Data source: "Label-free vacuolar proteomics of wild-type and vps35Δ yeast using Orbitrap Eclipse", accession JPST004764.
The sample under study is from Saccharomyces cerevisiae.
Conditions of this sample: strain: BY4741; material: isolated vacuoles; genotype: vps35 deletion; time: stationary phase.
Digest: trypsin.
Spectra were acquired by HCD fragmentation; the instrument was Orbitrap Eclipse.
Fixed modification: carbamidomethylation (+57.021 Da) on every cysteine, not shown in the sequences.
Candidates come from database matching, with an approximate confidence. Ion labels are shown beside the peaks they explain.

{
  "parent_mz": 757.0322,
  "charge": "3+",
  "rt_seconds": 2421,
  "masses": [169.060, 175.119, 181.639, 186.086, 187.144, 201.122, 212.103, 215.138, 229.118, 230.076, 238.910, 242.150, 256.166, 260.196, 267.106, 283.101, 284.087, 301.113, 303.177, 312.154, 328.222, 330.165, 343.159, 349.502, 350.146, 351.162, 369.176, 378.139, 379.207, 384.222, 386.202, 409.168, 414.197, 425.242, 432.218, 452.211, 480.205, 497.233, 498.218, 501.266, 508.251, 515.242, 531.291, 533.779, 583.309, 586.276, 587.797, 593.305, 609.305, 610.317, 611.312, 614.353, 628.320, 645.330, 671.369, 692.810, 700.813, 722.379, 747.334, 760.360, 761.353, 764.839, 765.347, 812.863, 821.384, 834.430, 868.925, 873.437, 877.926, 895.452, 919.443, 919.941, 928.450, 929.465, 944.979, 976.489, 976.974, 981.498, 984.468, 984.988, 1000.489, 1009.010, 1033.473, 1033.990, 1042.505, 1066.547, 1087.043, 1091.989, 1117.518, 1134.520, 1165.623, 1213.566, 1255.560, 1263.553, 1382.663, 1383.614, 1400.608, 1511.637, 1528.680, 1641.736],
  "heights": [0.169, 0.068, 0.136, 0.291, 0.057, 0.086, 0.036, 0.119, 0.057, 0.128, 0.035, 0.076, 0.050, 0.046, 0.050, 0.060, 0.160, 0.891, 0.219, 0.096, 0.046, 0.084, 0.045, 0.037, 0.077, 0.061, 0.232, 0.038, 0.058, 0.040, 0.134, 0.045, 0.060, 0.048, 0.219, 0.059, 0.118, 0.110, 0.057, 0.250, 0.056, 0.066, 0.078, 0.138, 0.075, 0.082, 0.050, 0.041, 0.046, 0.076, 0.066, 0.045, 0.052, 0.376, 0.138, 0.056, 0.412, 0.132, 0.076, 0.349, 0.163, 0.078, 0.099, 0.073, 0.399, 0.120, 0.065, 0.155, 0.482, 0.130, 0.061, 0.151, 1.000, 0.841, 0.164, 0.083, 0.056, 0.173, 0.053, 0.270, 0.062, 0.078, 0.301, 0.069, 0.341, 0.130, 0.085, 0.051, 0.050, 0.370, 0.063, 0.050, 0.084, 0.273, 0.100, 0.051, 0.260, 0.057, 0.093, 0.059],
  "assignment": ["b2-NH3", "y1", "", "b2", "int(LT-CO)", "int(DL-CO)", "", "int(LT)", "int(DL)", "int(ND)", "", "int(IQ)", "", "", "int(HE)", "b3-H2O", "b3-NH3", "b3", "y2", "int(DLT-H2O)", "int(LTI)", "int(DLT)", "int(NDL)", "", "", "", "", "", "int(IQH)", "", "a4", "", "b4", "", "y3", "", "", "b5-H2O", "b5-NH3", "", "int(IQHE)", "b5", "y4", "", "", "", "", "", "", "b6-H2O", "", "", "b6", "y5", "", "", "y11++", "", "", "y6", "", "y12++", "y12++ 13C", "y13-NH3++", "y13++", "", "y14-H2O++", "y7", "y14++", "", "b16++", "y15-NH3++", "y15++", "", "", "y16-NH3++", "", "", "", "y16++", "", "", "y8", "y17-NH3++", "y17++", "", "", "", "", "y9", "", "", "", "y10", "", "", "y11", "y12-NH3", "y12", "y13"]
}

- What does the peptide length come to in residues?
  Residue count: 19.

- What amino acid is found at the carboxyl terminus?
  Arginine, i.e. R.

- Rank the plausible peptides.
  ANDLTIIQHETCLDNVEQR
Confidence in the match: 0.99

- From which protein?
  ER membrane protein complex subunit 3 (EMC3, P36039), residues 229 to 247.

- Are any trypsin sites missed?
  Zero.

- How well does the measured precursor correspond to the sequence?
  theoretical_mz=757.0341; error=-2.5 ppm.

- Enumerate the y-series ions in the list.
  y1, y2, y3, y4, y5, y6, y7, y8, y9, y10, y11, y12, y13, y14, y15, y16 and y17.